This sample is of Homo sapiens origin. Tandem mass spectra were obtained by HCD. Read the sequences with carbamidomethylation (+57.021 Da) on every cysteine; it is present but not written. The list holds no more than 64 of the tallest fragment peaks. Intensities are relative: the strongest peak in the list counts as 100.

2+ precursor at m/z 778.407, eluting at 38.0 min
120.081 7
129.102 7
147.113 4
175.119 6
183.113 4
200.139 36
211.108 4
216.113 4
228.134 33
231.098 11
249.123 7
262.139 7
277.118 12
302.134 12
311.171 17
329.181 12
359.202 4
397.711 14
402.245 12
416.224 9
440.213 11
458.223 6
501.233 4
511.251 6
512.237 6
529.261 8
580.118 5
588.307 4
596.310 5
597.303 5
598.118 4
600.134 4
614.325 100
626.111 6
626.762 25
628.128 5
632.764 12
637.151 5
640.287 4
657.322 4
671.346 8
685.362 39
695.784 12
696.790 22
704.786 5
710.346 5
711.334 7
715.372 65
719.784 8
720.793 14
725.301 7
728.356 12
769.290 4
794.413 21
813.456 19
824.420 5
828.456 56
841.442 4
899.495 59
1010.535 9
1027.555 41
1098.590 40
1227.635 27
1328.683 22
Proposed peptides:
1. NLTEAQALTPTGPSR | 99%
Modified residues: none
Chemical formula: C65H110N20O24
Matched intensity: 67%
Backbone bonds with an ion: 11 of 14
Taxon: Homo sapiens
Residues whose order the peaks leave open: N1-L2, P10-T11, P13-S14
Ions assigned: 175.119 [y1], 200.139 [a2], 211.108 [b2-NH3], 228.134 [b2], 231.098 [internal TE], 302.134 [internal TEA], 311.171 [b3-H2O], 329.181 [b3], 359.202 [y3], 416.224 [y4], 440.213 [b4-H2O], 458.223 [b4], 511.251 [b5-H2O], 512.237 [b5-NH3], 529.261 [b5], 596.310 [y6-H2O], 597.303 [y6-NH3], 614.325 [y6], 657.322 [b6], 710.346 [b7-H2O], 711.334 [b7-NH3], 715.372 [y7], 728.356 [b7], 824.420 [b8-NH3], 828.456 [y8], 841.442 [b8], 899.495 [y9], 1010.535 [y10-NH3], 1027.555 [y10], 1098.590 [y11], 1227.635 [y12], 1328.683 [y13]